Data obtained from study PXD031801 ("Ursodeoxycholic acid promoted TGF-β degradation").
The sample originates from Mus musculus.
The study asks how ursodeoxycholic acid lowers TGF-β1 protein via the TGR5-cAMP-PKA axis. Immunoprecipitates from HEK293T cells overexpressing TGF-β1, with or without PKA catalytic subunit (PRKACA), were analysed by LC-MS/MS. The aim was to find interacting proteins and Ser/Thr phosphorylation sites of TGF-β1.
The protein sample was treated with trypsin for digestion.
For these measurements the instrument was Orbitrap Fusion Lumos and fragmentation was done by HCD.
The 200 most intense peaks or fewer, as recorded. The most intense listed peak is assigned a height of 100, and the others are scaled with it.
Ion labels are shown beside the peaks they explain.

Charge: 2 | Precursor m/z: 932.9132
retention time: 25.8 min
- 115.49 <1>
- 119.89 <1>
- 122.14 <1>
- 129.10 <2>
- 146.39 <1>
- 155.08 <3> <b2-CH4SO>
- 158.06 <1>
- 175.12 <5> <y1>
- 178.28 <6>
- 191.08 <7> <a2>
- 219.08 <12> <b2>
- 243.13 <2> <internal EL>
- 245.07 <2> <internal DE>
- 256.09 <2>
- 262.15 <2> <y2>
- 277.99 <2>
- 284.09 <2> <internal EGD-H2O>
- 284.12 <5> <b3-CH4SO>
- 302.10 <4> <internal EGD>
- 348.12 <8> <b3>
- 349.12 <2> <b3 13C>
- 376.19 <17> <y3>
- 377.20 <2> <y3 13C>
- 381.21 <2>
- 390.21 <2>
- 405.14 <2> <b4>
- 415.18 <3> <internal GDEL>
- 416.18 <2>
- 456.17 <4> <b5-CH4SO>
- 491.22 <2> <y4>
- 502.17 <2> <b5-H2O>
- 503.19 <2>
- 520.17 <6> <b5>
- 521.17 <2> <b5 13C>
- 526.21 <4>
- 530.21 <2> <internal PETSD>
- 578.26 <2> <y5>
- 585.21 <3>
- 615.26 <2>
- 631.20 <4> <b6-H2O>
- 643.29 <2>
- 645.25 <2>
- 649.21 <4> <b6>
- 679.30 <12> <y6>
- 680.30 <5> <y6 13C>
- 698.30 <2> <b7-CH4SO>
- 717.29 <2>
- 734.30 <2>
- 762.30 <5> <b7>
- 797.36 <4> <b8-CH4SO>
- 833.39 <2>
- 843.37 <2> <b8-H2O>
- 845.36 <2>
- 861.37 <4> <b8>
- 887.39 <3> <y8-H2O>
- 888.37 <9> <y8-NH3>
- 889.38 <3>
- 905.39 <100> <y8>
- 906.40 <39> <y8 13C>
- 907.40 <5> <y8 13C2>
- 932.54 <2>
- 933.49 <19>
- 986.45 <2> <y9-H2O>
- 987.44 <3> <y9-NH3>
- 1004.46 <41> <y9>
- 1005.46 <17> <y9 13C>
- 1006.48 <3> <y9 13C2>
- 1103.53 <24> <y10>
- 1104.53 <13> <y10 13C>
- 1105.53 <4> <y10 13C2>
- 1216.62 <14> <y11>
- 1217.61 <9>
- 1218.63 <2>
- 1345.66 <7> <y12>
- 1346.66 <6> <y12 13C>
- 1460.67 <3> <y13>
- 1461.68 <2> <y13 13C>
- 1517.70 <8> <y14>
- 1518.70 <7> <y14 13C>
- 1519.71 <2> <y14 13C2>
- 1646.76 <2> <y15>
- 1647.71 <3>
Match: M(ox)AEGDELVVPETSDNSR
Est. probability: 99%
Precursor error: -2.0 ppm
Bonds covered: 14 of 16
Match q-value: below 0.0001
Source protein: Serine/threonine-protein kinase MRCK alpha (Cdc42bpa, Q3UU96)
Protein positions: 1502-1518
Protein's organism: Mus musculus
Measured neutral mass: 1863.812 Da